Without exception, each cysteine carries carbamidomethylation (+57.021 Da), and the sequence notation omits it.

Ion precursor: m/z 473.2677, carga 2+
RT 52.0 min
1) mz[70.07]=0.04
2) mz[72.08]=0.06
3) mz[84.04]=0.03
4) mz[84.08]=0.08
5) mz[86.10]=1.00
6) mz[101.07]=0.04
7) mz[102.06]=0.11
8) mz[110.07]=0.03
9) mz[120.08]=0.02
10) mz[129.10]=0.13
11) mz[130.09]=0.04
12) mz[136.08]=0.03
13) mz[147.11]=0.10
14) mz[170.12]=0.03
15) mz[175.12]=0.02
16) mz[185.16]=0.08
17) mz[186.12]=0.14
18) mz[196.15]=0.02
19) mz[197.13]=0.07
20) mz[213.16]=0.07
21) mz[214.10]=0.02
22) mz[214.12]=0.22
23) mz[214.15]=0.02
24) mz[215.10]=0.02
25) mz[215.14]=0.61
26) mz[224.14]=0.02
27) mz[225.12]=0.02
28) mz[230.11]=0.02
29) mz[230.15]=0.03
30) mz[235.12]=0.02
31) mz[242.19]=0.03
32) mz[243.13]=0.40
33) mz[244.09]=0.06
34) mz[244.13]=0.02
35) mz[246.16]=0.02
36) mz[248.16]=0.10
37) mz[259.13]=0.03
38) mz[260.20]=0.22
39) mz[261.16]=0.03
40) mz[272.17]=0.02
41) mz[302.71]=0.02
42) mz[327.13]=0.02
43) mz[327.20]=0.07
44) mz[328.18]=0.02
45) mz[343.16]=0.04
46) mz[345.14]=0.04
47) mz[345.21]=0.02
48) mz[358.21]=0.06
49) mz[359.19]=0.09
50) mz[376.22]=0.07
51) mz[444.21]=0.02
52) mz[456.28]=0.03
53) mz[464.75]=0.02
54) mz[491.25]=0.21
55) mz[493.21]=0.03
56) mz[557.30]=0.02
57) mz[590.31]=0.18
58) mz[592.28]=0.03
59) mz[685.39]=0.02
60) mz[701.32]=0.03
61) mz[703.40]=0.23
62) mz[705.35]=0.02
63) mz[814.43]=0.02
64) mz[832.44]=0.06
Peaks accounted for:
y1 +K 147.11
y2 +T 248.16
y3 +Q 376.22
y4 +D 491.25
y5 +V 590.31
y6 +I 703.40
y7 +E 832.44
b2 +LE 243.13
y1-H2O 129.10
y1-NH3 130.09
y2-H2O 230.15
y3-H2O 358.21
y3-NH3 359.19
y6-H2O 685.39
y7-H2O 814.43
b2-H2O 225.12
a2 215.14
precursor-NH3++ 464.75
int. IV-CO 185.16
int. IV 213.16
int. VD 215.10
int. QT 230.11
int. DQ 244.09
int. DQT-H2O 327.13
int. IVD 328.18
int. VDQ 343.16
int. DQT 345.14
int. VDQT 444.21
imm V 72.08
imm E-H2O 84.04
imm K-NH3 84.08
imm L/I 86.10
imm Q 101.07
imm E 102.06
Potential peptides:
1. LEIVDQTK (firm, 99%)
Mods: none; Chemical formula: C41H72N10O15; Theoretical neutral mass: 944.5179 Da; Mass error: +3.2 ppm; Backbone bonds with an ion: 7 of 7; Species: Caenorhabditis elegans

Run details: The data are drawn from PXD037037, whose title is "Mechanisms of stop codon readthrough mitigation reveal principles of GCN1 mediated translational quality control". Species listed for the study: Caenorhabditis elegans and Homo sapiens. Enzymatic digestion was performed using trypsin. MS2 spectra: HCD, acquired on Q Exactive HF.